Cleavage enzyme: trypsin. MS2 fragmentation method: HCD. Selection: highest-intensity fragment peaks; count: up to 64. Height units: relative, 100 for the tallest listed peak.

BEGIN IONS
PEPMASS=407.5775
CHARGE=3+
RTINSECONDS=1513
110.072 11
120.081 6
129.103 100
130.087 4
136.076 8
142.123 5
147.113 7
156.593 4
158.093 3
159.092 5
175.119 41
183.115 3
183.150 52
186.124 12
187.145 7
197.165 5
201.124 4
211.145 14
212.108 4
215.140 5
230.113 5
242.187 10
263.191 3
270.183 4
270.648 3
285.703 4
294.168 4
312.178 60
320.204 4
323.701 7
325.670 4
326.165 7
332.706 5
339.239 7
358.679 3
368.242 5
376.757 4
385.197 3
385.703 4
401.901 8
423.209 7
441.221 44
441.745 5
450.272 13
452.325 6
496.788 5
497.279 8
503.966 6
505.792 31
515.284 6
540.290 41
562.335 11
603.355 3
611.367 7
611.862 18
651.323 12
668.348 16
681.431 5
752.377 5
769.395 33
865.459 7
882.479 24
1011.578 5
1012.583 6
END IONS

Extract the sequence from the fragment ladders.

Taking the precursor at m/z 407.5775 with its charge of 3+, we get a neutral mass of 1219.711 Da.

y ions read from the C-terminal end; the starting point is water plus a proton (19.018):
y1 175.119: +156.101 = R
y2 312.178: +137.059 = H
y3 441.221: +129.043 = E
y4 540.290: +99.069 = V
y5 668.348: +128.058 = Q
y6 769.395: +101.047 = T
y7 882.479: +113.084 = L/I
From the last y ion up to MH+: 338.24 = a gap that this step does not resolve

The b ions, taken from the N-terminus, build up from a proton (1.007):
b2 211.145: +210.138 = tentatively L/I + P, order unknown
b3 339.239: +128.094 = K
b4 452.325: +113.086 = L/I
b6 681.431: +229.106 = tentatively Q + T, order unknown

Partial sequence: (210.138 Da)KLTQVEHR. Mass does not tell L from I, so L stands for either.

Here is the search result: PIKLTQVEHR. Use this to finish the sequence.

Gap 210.138 -> PI (210.137)
Total: 1219.704 Da calculated, 1219.711 Da from the precursor.

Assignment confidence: 0.99
Peak labels:
| m/z | ion |
|---|---|
| 110.072 | immonium H |
| 156.593 | y2²⁺ |
| 158.093 | y1-NH3 |
| 175.119 | y1 |
| 183.150 | a2 |
| 187.145 | internal LT-CO |
| 211.145 | b2 |
| 212.108 | y3-H2O²⁺ |
| 215.140 | internal LT |
| 230.113 | internal TQ |
| 242.187 | internal IK |
| 270.648 | y4²⁺ |
| 294.168 | y2-H2O |
| 312.178 | y2 |
| 325.670 | y5-H2O²⁺ |
| 326.165 | y5-NH3²⁺ |
| 332.706 | b6-NH3²⁺ |
| 339.239 | b3 |
| 385.197 | y6²⁺ |
| 401.901 | precursor-NH3³⁺ |
| 423.209 | y3-H2O |
| 441.221 | y3 |
| 441.745 | y7²⁺ |
| 452.325 | b4 |
| 496.788 | y8-H2O²⁺ |
| 497.279 | y8-NH3²⁺ |
| 505.792 | y8²⁺ |
| 540.290 | y4 |
| 562.335 | y9²⁺ |
| 651.323 | y5-NH3 |
| 668.348 | y5 |
| 681.431 | b6 |
| 752.377 | y6-NH3 |
| 769.395 | y6 |
| 865.459 | y7-NH3 |
| 882.479 | y7 |